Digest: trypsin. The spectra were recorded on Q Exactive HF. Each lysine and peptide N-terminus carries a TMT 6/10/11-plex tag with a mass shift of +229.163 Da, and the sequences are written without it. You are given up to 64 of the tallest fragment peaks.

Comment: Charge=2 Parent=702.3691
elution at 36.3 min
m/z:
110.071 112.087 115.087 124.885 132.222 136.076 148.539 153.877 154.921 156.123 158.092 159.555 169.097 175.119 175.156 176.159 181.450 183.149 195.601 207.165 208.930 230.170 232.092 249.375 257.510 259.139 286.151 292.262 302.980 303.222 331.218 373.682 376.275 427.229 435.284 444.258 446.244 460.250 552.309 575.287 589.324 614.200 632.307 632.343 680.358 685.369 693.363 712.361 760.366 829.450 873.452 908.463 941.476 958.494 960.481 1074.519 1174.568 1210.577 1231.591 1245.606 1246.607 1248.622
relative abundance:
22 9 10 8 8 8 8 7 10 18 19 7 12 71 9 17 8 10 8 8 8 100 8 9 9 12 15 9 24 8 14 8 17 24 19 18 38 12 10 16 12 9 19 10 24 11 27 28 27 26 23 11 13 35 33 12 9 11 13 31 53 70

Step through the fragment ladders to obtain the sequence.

Neutral mass 1402.724 Da (precursor m/z 702.3691, 2+).

Starting from water plus a proton (19.018), the y series reads from the C-terminus:
y1 175.119: +156.101 = R
y? 444.258: +269.139 = unidentified residues
y? 829.450: +385.192 = unidentified residues
y? 958.494: +129.044 = E
From the last y ion up to MH+: 445.24 = a gap that fits C + L/I, or D + T, or E + S, after taking off the terminal +229.16 (order open)

b-ion ladder, read starting at the N-terminus, from a single proton (1.007):
b1 331.218: +330.211 = T with the terminal +229.16
b2 446.244: +115.026 = D
b3 575.287: +129.043 = E
b4 632.307: +57.020 = G
b5 760.366: +128.059 = Q
b6 873.452: +113.086 = L/I
b7 960.481: +87.029 = S

Sequence with mass gaps: TDEGQLS[gap 269.139]R. I and L are not distinguished.

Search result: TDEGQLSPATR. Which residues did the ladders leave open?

269.139 = PAT (calculated 269.138)
The whole peptide comes to 1402.726 Da, against 1402.724 measured.

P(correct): 0.99
Fragment matches:
mz,ion
112.087,imm(R-NH3)
158.092,y1-NH3
175.119,y1
230.170,tag ion
259.139,y2-NH3
303.222,a1
331.218,b1
427.229,y4-NH3
444.258,y4
446.244,b2
575.287,b3
632.307,b4
693.363,p-H2O 2+
760.366,b5
829.450,y8
873.452,b6
941.476,y9-NH3
958.494,y9
960.481,b7